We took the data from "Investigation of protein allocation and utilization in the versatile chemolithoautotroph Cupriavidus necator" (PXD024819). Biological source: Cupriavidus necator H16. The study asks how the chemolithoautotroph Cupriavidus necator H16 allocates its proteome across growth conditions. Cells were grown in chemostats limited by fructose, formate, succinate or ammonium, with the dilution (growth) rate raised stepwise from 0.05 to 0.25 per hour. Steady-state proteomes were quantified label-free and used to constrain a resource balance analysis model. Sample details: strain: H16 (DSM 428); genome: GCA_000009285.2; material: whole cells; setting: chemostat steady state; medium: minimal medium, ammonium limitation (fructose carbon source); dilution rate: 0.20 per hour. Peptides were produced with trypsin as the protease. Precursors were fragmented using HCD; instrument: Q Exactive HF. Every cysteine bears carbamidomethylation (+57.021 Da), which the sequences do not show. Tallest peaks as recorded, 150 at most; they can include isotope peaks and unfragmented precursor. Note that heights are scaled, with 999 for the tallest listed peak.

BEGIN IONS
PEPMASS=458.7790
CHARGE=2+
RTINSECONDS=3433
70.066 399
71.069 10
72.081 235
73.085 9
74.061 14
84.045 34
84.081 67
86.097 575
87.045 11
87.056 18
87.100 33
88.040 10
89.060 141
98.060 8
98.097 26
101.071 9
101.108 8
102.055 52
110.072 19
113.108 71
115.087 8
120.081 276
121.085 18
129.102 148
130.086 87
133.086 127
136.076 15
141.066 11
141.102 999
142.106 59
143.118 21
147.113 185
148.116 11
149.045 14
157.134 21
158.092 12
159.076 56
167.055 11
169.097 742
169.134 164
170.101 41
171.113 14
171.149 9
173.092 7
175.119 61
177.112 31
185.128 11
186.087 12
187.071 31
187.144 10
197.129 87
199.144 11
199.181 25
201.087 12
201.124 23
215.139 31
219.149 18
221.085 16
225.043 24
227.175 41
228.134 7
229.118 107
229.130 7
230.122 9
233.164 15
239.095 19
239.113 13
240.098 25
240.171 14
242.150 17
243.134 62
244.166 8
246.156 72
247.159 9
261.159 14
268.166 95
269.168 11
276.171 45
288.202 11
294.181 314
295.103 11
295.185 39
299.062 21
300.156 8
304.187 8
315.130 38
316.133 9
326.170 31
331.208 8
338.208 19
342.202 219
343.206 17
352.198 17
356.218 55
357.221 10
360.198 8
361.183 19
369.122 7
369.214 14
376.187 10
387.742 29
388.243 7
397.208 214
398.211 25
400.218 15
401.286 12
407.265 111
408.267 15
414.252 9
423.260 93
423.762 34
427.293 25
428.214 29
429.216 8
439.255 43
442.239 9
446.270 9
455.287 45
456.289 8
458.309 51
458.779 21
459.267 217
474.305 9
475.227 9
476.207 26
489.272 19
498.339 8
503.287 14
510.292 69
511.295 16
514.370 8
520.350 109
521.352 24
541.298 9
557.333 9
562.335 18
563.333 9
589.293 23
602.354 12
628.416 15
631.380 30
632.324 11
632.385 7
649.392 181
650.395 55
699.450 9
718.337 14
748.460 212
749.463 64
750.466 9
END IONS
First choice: [Delta:H(2)C(2)]-AAVELLFK
Chance of being right: 0.85
Share of listed intensity explained: 74% | Backbone bonds with an ion: 7 of 7 | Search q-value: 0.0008 | From protein: Large ribosomal subunit protein uL23 (rplW, Q0K621) | Protein's organism: Cupriavidus necator | Residues the ladder does not order: none
Peaks accounted for: 70.066 a1; 71.069 a1 M+1; 72.081 imm V; 73.085 imm V M+1; 84.045 imm E-H2O; 84.081 imm K-NH3; 86.097 imm L/I; 87.100 imm L/I M+1; 98.060 b1; 101.108 imm K; 102.055 imm E; 120.081 imm F; 121.085 imm F M+1; 129.102 y1-H2O; 130.086 y1-NH3; 141.102 a2; 142.106 a2 M+1; 143.118 AV-CO internal; 147.113 y1; 148.116 y1 M+1; 169.097 b2; 170.101 b2 M+1; 171.113 AV internal; 199.181 LL-CO internal; 201.124 VE-CO internal; 215.139 EL-CO internal; 227.175 LL internal; 229.118 VE internal; 230.122 VE internal M+1; 233.164 LF-CO internal; 240.171 a3; 243.134 EL internal; 261.159 LF internal; 268.166 b3; 269.168 b3 M+1; 276.171 y2-H2O; 294.181 y2; 295.185 y2 M+1; 300.156 AVE internal; 338.208 ELL-H2O internal; 342.202 VEL internal; 343.206 VEL internal M+1; 356.218 ELL internal; 357.221 ELL internal M+1; 369.214 a4; 397.208 b4; 398.211 b4 M+1; 407.265 y3; 408.267 y3 M+1; 455.287 VELL internal; 456.289 VELL internal M+1; 458.779 precursor++; 503.287 ELLF internal; 510.292 b5; 511.295 b5 M+1; 520.350 y4; 521.352 y4 M+1; 631.380 y5-H2O; 632.385 y5-H2O M+1; 649.392 y5; 650.395 y5 M+1; 748.460 y6; 749.463 y6 M+1; 750.466 y6 M+2